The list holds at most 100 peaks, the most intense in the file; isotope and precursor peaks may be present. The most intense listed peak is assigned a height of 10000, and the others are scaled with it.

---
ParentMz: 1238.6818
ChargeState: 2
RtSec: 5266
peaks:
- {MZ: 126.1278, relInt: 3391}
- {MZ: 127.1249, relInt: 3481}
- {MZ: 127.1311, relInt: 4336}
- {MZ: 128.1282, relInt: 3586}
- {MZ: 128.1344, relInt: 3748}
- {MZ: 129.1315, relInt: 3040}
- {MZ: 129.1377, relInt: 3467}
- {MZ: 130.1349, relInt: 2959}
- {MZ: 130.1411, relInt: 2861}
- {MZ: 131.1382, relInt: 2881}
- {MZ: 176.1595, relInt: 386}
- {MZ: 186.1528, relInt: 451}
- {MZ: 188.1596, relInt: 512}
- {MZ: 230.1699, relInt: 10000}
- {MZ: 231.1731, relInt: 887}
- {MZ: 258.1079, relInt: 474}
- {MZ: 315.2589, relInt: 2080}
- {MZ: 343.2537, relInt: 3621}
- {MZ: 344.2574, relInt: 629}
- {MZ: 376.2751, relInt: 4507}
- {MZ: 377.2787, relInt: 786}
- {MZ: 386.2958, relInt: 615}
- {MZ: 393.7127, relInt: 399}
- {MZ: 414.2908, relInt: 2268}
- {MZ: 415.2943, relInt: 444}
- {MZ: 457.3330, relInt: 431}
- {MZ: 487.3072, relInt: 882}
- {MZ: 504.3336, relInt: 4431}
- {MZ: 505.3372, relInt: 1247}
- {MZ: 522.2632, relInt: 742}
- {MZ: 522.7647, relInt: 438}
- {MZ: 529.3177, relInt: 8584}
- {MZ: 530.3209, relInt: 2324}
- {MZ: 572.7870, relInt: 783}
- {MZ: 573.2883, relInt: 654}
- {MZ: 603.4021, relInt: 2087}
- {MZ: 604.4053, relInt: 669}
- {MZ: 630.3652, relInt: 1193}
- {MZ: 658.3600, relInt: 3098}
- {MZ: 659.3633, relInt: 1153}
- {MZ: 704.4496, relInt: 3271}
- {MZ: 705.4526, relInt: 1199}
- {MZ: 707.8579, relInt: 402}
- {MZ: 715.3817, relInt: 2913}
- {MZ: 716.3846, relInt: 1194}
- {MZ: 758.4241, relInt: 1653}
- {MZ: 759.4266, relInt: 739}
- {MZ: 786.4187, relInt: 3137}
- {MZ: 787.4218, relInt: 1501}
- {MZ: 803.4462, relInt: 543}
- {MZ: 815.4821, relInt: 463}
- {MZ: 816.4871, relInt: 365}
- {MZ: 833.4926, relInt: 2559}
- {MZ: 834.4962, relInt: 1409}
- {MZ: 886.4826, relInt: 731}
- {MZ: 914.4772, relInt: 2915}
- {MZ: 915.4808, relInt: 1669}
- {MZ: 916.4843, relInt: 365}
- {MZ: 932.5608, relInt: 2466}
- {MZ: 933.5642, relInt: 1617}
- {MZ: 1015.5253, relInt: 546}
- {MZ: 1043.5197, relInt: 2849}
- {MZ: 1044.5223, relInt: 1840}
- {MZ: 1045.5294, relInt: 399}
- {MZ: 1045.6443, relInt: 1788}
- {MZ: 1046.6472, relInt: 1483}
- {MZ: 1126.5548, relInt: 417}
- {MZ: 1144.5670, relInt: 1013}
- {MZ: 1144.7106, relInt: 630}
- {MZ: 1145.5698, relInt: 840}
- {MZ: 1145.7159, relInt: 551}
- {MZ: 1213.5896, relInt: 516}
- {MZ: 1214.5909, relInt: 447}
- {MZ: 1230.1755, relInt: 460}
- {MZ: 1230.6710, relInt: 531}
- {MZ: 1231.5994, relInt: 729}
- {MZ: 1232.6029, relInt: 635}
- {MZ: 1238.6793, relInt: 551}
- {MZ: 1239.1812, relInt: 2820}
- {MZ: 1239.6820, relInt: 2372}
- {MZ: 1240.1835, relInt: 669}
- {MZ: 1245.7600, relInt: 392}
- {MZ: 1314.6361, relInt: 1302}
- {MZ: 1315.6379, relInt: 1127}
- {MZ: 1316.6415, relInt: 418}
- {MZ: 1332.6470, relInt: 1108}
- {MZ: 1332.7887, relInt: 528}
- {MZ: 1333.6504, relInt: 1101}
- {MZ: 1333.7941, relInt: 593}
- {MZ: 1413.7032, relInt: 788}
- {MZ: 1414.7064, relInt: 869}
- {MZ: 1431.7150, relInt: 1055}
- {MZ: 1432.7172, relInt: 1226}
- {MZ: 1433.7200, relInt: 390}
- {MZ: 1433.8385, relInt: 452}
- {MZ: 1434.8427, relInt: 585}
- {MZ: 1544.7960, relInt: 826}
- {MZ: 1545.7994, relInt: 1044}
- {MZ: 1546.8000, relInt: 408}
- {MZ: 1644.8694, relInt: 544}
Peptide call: (tmt)-LADEGAQETSTVIVETVQK(tmt) - very strong, 99%
Elemental formula: C101[13C]8H184N24[15N]2O38 | Mass error: +0.7 ppm | Explained intensity: 92% | Backbone bonds with an ion: 18 of 18 | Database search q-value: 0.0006 | Neutral mass: 2475.349 Da | Stretches of unproven order: none
Fragment assignments:
- reporter ion, 126.1278
- reporter ion, 127.1249
- reporter ion, 127.1311
- reporter ion, 128.1282
- reporter ion, 128.1344
- reporter ion, 129.1315
- reporter ion, 129.1377
- reporter ion, 130.1349
- reporter ion, 130.1411
- reporter ion, 131.1382
- tag ion, 230.1699
- tag ion M+1, 231.1731
- internal-QE, 258.1079
- a1, 315.2589
- b1, 343.2537
- b1 M+1, 344.2574
- y1, 376.2751
- y1 M+1, 377.2787
- a2, 386.2958
- b2, 414.2908
- b2 M+1, 415.2943
- y2-NH3, 487.3072
- y2, 504.3336
- y2 M+1, 505.3372
- b3, 529.3177
- b3 M+1, 530.3209
- y3, 603.4021
- y3 M+1, 604.4053
- a4, 630.3652
- b4, 658.3600
- b4 M+1, 659.3633
- y4, 704.4496
- y4 M+1, 705.4526
- b5, 715.3817
- b5 M+1, 716.3846
- a6, 758.4241
- a6 M+1, 759.4266
- b6, 786.4187
- b6 M+1, 787.4218
- y5-H2O, 815.4821
- y5-H2O M+1, 816.4871
- y5, 833.4926
- y5 M+1, 834.4962
- a7, 886.4826
- b7, 914.4772
- b7 M+1, 915.4808
- b7 M+2, 916.4843
- y6, 932.5608
- y6 M+1, 933.5642
- a8, 1015.5253
- b8, 1043.5197
- b8 M+1, 1044.5223
- b8 M+2, 1045.5294
- y7, 1045.6443
- y7 M+1, 1046.6472
- b9-H2O, 1126.5548
- b9, 1144.5670
- y8, 1144.7106
- b9 M+1, 1145.5698
- y8 M+1, 1145.7159
- b10-H2O, 1213.5896
- b10-H2O M+1, 1214.5909
- precursor-NH3^2, 1230.1755
- precursor-NH3^2 M+1, 1230.6710
- b10, 1231.5994
- b10 M+1, 1232.6029
- precursor^2, 1238.6793
- y9, 1245.7600
- b11-H2O, 1314.6361
- b11-H2O M+1, 1315.6379
- b11-H2O M+2, 1316.6415
- b11, 1332.6470
- y10, 1332.7887
- b11 M+1, 1333.6504
- y10 M+1, 1333.7941
- b12-H2O, 1413.7032
- b12-H2O M+1, 1414.7064
- b12, 1431.7150
- b12 M+1, 1432.7172
- b12 M+2, 1433.7200
- y11, 1433.8385
- y11 M+1, 1434.8427
- b13, 1544.7960
- b13 M+1, 1545.7994
- b13 M+2, 1546.8000

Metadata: This one is from Drosophila melanogaster. Thoraces (50 per sample) homogenised in 8 M urea, LysC/trypsin digestion, TMT 10-plex labelling, pooled, basic pH reverse-phase fractionation, acidic pH C18 nanoLC-MS/MS on Orbitrap Fusion, data-dependent HCD. Recorded for this sample: run type: fraction series; strain: w1118; material: thorax (skeletal muscle), male; mixed conditions: age 1 week and 8 weeks; fraction: 7. The digest was prepared with trypsin. MS/MS on Orbitrap Fusion, fragmentation by HCD.